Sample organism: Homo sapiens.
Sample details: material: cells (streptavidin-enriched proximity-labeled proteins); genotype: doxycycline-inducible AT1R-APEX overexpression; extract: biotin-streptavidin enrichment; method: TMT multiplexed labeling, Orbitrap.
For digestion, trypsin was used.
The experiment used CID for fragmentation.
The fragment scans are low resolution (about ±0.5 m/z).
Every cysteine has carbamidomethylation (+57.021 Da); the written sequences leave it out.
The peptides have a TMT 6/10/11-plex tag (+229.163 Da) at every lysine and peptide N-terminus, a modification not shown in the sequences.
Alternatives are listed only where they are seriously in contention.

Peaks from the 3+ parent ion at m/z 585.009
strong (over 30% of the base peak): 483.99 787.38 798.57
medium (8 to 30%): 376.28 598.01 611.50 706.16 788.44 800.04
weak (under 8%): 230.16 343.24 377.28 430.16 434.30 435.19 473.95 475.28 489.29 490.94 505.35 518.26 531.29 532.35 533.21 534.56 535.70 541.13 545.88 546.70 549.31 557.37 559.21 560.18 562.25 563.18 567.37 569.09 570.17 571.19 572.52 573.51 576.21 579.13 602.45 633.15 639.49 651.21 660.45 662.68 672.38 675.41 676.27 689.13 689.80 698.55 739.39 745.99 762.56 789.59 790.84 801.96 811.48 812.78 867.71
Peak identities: 376.28 y1 +K, 475.28 y2 +V, 532.35 y3 +G, 483.99 y7++, 598.01 y9++ +ID, 706.16 y11++ +SE, 559.21 b3 +LSE, 787.38 b5 +ID, 611.50 b9++, 377.28 y1 isotope, 533.21 y3 isotope, 560.18 b3 isotope, 788.44 b5 isotope
Leading candidate: LSEIDVALEGVK, carrying a sodium ion in place of a proton (+21.982 Da) at an undetermined site
Assignment confidence: fairly confident
Could also be: n/a
Protein match: EF-hand domain-containing protein D1 (EFHD1, Q9BUP0)
Measured neutral mass: 1752.005 Da